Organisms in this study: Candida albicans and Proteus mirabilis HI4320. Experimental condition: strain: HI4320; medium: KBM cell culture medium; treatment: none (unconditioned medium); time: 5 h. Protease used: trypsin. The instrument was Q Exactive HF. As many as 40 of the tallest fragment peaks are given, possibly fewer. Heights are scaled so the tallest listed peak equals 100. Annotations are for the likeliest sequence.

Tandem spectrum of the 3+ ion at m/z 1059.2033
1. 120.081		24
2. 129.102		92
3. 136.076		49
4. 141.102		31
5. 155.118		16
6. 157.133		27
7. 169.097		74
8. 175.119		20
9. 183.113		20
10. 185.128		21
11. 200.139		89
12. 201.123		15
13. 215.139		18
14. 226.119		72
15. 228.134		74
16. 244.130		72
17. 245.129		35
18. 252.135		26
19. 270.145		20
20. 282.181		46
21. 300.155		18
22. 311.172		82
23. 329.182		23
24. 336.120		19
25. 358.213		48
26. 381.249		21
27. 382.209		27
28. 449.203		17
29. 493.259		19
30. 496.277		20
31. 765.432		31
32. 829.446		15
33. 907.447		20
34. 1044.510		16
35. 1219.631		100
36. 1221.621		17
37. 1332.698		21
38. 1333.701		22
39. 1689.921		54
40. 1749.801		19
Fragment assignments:
129.102	y1-H2O
136.076	Imm-Y
200.139	a2
228.134	b2
252.135	internal TAP-H2O
270.145	internal TAP
282.181	internal PAI
311.172	b3-H2O
329.182	b3
336.120	internal DGY
381.249	internal PAIV
382.209	b4-H2O
449.203	internal DGYL
493.259	y5
496.277	internal PAIVD
907.447	y8
1044.510	y9
1749.801	y16
Candidates, best first:
1. NLTAPAIVDGYLVVGDAEGYLHWIDTSTGK, 60%
Neutral mass: 3174.588 Da